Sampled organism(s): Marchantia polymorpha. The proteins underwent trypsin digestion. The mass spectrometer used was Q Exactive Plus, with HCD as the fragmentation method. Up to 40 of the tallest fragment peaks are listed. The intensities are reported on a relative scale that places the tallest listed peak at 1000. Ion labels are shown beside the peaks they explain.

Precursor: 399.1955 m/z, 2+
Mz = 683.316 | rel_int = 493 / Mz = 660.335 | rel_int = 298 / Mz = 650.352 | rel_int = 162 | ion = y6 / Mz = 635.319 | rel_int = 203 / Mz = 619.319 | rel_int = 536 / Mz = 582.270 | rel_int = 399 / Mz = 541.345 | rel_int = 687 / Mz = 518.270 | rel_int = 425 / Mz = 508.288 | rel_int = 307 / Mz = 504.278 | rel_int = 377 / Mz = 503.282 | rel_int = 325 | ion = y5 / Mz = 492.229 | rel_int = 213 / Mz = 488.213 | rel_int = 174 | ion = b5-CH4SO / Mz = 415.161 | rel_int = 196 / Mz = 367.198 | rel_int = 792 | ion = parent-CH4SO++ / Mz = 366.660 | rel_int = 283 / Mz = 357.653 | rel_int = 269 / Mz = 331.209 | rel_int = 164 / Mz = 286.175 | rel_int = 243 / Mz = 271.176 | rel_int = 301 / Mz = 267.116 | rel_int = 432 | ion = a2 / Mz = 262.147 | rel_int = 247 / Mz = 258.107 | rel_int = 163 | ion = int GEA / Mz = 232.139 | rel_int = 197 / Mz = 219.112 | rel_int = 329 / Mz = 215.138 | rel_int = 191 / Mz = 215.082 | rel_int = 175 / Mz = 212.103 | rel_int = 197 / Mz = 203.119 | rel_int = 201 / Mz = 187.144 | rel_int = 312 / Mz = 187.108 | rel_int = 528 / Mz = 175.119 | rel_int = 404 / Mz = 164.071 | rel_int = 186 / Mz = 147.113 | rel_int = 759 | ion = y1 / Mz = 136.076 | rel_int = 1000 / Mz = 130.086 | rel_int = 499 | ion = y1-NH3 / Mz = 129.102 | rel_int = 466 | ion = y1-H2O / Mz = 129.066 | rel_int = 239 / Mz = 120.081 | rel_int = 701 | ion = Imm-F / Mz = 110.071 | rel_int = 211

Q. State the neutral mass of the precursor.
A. 796.376 Da, the result of (m/z minus 1.00728) times 2.

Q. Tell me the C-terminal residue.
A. The residue is lysine (K).

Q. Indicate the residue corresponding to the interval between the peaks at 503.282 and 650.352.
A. A difference of 147.070 is observed; it matches phenylalanine (F), residue mass 147.068.

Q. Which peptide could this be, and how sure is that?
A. M[+15.9949]FGEAVK
Match confidence: fairly high, 95%

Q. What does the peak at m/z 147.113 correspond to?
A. You are looking at y1 at m/z 147.113, which corresponds to the last residue (K), charge 1+.